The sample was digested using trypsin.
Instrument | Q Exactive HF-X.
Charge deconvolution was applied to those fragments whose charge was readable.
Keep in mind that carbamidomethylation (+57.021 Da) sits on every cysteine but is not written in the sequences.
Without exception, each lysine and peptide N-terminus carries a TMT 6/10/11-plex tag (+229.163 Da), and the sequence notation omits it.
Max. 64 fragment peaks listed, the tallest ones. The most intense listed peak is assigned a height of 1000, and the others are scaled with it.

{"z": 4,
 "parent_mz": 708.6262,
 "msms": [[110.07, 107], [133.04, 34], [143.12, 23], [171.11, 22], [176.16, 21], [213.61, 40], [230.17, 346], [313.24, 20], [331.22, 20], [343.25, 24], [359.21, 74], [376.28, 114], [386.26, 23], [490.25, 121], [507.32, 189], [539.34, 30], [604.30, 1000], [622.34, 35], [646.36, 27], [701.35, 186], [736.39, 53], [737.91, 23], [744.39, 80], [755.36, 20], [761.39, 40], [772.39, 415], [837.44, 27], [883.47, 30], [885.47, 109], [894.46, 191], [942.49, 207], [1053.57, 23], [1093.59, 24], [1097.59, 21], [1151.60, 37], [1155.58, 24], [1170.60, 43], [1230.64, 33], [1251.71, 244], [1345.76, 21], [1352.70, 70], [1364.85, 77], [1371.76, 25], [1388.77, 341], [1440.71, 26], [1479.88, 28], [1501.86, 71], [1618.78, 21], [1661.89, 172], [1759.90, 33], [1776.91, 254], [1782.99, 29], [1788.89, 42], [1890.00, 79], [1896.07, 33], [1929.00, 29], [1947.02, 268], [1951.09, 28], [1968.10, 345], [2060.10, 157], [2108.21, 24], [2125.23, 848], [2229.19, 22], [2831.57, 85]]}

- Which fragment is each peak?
  110.07 = H immonium, 133.04 = C(cam) immonium, 143.12 = LG-CO internal, 171.11 = LG internal, 230.17 = whole tag, 331.22 = a1, 359.21 = b1, 376.28 = y1, 490.25 = b2, 507.32 = y2, 604.30 = b3, 622.34 = y3, 701.35 = b4, 736.39 = y4, 744.39 = a5, 755.36 = b5-NH3, 772.39 = b5, 837.44 = y5, 885.47 = b6, 894.46 = y6, 942.49 = b7, 1170.60 = b9, 1251.71 = y7, 1371.76 = y8-NH3, 1388.77 = y8, 1501.86 = y9, 1661.89 = y10, 1759.90 = y11-NH3, 1776.91 = y11, 1890.00 = y12, 1929.00 = y13-H2O, 1947.02 = y13, 2060.10 = y14

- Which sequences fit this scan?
  EMNPALGIDCLHKGTNDMK (very high)